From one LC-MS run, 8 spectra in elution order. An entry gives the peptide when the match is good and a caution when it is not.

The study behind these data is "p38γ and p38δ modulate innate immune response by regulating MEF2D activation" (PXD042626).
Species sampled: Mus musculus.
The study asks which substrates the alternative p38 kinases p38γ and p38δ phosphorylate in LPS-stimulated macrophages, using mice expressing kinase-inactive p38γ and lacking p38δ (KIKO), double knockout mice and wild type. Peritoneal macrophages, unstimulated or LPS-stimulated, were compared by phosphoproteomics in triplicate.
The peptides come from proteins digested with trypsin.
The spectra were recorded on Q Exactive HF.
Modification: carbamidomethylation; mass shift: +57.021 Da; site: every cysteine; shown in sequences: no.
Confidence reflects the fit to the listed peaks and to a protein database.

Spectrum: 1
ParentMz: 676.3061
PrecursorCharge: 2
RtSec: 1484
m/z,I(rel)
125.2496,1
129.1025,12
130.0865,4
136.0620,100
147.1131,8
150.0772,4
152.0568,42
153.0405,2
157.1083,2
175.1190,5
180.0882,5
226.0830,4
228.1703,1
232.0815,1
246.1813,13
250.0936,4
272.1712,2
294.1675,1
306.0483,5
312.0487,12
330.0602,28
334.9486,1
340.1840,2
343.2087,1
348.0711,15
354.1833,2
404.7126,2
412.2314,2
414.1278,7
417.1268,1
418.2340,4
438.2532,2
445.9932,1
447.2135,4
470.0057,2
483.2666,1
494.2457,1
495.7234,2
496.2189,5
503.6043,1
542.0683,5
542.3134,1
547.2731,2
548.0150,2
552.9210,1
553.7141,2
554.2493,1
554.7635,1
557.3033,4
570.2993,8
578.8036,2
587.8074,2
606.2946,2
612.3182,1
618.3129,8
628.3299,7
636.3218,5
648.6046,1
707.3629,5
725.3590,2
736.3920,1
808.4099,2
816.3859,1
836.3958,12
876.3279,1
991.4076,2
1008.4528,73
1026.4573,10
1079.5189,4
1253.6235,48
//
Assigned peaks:
- 1008.4528: b10-H3PO4+
- 246.1813: y2+
- 836.3958: b8-H3PO4+
- 129.1025: y1-H2O+
- 147.1131: y1+
- 570.2993: b6-H3PO4+
- 707.3629: b7-H3PO4+
- 418.2340: y4+
- 130.0865: y1-NH3+
- 447.2135: b9-H3PO4++
- 991.4076: b9+
- 412.2314: b4-H3PO4+
- 354.1833: b7-H3PO4++
- 553.7141: b10++
- 547.2731: y5+
- 343.2087: b3+
- 483.2666: b5-H3PO4+
- 228.1703: y2-H2O+
Candidates: {"RSVS[Phospho]ASHEGDVK": 0.85, "RSVSAS[Phospho]HEGDVK": 0.10}
Cleavages seen: 6 of 11
Protein match: Delta(14)-sterol reductase LBR (Lbr, Q3U9G9)
Residues the ladder does not order: R1-V3, S4-H7

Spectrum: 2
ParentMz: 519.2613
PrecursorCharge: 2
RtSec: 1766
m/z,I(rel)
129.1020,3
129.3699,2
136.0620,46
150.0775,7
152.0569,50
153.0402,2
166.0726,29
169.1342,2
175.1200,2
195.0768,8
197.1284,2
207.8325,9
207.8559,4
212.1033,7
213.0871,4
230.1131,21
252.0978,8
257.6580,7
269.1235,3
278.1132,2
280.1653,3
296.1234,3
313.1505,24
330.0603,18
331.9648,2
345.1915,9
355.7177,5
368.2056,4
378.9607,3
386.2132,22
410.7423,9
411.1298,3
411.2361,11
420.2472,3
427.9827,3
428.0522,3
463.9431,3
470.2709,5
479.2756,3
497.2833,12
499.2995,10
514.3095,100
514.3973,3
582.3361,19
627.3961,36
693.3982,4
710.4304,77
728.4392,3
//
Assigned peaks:
- 514.3095: y4+
- 710.4304: y6-H3PO4+
- 627.3961: y5+
- 313.1505: b3-H3PO4+
- 230.1131: b2+
- 497.2833: y4-NH3+
- 212.1033: b2-H2O+
- 257.6580: y4++
- 470.2709: parent-H3PO4++
- 355.7177: y6-H3PO4++
- 368.2056: PNR internal
- 213.0871: b2-NH3+
- 411.1298: b3+
- 129.1020: y1-H2O+
Candidates: {"TQT[Phospho]LPNRK": 0.90}
Cleavages seen: 3 of 7
Protein match: Rho GTPase-activating protein 25 (Arhgap25, Q8BYW1)
Residues the ladder does not order: T1-Q2, P5-K8

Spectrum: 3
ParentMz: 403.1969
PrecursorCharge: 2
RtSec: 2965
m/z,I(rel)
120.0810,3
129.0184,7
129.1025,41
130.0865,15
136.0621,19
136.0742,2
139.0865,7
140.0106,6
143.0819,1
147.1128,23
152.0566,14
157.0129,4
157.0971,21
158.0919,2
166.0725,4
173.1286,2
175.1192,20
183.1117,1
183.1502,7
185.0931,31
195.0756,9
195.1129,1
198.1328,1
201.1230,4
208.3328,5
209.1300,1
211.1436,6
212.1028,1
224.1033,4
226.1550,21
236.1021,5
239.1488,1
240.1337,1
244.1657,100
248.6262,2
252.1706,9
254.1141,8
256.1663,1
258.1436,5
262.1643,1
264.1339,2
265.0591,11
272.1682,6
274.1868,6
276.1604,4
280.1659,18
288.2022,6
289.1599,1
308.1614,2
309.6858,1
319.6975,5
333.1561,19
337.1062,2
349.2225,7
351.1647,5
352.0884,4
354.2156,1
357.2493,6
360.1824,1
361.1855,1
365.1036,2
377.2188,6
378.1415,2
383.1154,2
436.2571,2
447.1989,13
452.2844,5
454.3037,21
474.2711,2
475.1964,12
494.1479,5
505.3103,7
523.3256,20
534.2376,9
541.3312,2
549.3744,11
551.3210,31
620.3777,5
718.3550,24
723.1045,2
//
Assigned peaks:
- 244.1657: y2+
- 129.1025: y1-H2O+
- 185.0931: b2+
- 718.3550: y6+
- 147.1128: y1+
- 226.1550: y2-H2O+
- 157.0971: a2+
- 454.3037: y4+
- 523.3256: y5-H3PO4+
- 130.0865: y1-NH3+
- 475.1964: PS[Phospho]PL internal
- 265.0591: PS[Phospho] internal
- 254.1141: b3-H3PO4+
- 183.1502: PL-CO internal
- 211.1436: PL internal
- 357.2493: y3+
- 620.3777: y6-H3PO4+
- 351.1647: b4-H3PO4+
- 352.0884: b3+
- 378.1415: S[Phospho]PL internal
- 262.1643: y5-H3PO4++
Candidates: {"SPS[Phospho]PLPK": 0.65, "S[Phospho]PSPLPK": 0.30}
Protein match: Receptor-transporting protein 4 (Rtp4, Q9ER80)

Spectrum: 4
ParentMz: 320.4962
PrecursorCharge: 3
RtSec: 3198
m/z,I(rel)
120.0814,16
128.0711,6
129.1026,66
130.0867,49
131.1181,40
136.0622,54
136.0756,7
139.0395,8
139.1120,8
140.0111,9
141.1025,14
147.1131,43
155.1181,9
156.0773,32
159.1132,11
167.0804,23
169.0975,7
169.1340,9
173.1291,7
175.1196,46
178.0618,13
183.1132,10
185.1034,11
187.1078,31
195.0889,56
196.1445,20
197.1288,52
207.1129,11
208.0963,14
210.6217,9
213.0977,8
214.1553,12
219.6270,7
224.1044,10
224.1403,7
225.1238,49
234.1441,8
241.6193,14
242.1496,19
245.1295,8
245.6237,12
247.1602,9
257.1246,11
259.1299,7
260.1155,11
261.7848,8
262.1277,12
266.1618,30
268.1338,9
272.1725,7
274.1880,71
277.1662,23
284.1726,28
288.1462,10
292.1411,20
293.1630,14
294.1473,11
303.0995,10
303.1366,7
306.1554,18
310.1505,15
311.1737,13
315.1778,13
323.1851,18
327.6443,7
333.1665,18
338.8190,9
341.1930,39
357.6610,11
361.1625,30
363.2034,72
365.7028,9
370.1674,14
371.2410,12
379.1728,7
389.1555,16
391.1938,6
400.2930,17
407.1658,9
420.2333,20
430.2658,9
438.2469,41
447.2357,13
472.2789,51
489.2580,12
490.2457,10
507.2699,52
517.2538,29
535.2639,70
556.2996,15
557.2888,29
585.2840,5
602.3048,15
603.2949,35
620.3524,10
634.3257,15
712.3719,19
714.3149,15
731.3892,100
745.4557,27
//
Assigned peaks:
- 129.1026: y1-H2O+
- 507.2699: y5-H3PO4+
- 225.1238: b2-NH3+
- 130.0867: y1-NH3+
- 147.1131: y1+
- 438.2469: y4+
- 341.1930: y3+
- 266.1618: y2-H2O+
- 284.1726: y2+
- 420.2333: y4-H2O+
- 242.1496: b2+
- 323.1851: y3-H2O+
- 214.1553: a2+
- 620.3524: y6-H3PO4+
- 224.1403: b2-H2O+
- 219.6270: y4++
Candidates: {"LQLS[Phospho]PGHK": 0.99}
Cleavages seen: 5 of 7
Protein match: Neutrophil cytosol factor 2 (Ncf2, O70145)
Residues the ladder does not order: L1-Q2, L3-S4

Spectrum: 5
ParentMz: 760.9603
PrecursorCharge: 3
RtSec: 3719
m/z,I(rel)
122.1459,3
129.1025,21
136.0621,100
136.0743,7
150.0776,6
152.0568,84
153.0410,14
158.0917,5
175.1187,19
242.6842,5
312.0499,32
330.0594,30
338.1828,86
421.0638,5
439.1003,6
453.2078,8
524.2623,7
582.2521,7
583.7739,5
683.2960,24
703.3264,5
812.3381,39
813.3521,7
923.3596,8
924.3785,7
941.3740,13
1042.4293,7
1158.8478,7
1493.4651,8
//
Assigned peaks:
- 338.1828: y2+
- 812.3381: y6+
- 683.2960: y5+
- 175.1187: y1+
- 941.3740: y7+
- 923.3596: y7-H2O+
- 453.2078: y3+
- 1042.4293: y8+
- 136.0743: immonium Y
- 582.2521: y4+
- 524.2623: b4-NH3+
- 158.0917: y1-NH3+
Candidates: {"QKFHDS[Phospho]EGDDTEETEDYR": 0.85}
Cleavages seen: 8 of 17
Protein match: Bcl-2-associated transcription factor 1 (Bclaf1, Q8K019)
Residues the ladder does not order: Q1-D10

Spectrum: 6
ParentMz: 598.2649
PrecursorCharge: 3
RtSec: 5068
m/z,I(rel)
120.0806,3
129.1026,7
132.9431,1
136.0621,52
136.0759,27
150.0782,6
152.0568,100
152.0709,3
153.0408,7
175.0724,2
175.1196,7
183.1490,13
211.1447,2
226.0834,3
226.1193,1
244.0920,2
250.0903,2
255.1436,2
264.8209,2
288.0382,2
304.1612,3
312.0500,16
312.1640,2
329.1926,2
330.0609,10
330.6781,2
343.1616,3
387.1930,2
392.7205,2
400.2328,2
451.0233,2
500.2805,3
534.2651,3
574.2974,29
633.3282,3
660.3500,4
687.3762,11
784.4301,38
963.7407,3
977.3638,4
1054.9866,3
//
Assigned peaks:
- 784.4301: y8+
- 574.2974: y6+
- 136.0759: immonium Y
- 687.3762: y7+
- 175.1196: y1+
- 343.1616: b4-H3PO4+
- 312.1640: y3-NH3+
- 392.7205: y8++
- 244.0920: b3-H3PO4+
- 400.2328: y4+
- 329.1926: y3+
- 255.1436: y2-NH3+
- 175.0724: b2+
- 226.1193: AGP internal
Candidates: {"SSS[Phospho]VGSSSSYPISSAGPR": 0.20, "SSSVGSS[Phospho]SSYPISSAGPR": 0.15, "SSSVGSSS[Phospho]SYPISSAGPR": 0.15, "SSSVGSSSS[Phospho]YPISSAGPR": 0.15}

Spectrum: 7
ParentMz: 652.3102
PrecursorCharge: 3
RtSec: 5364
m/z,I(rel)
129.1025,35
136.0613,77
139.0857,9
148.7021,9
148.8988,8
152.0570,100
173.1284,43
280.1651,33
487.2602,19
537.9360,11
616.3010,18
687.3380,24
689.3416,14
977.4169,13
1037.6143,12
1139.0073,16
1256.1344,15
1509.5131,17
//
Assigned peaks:
- 173.1284: a2+
- 687.3380: y7+
- 487.2602: y5+
- 616.3010: y6+
- 689.3416: y14++
Candidates: {"SLS[Phospho]PLSGTTDTKAESPAGR": 0.45, "S[Phospho]LSPLSGTTDTKAESPAGR": 0.15}

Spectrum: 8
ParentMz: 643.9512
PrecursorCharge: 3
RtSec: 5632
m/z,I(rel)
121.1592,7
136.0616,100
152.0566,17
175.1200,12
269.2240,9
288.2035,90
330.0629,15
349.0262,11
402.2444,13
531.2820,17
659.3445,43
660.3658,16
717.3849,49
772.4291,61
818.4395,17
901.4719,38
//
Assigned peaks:
- 288.2035: y2+
- 717.3849: y7+
- 901.4719: y9-H2O+
- 818.4395: y8+
- 660.3658: y6+
- 175.1200: y1+
Candidates: {"LPS[Phospho]GSGPAS[Phospho]PTTGSAVDIR": 0.25, "LPSGS[Phospho]GPAS[Phospho]PTTGSAVDIR": 0.20, "LPSGSGPAS[Phospho]PT[Phospho]TGSAVDIR": 0.20, "LPS[Phospho]GSGPASPT[Phospho]TGSAVDIR": 0.10}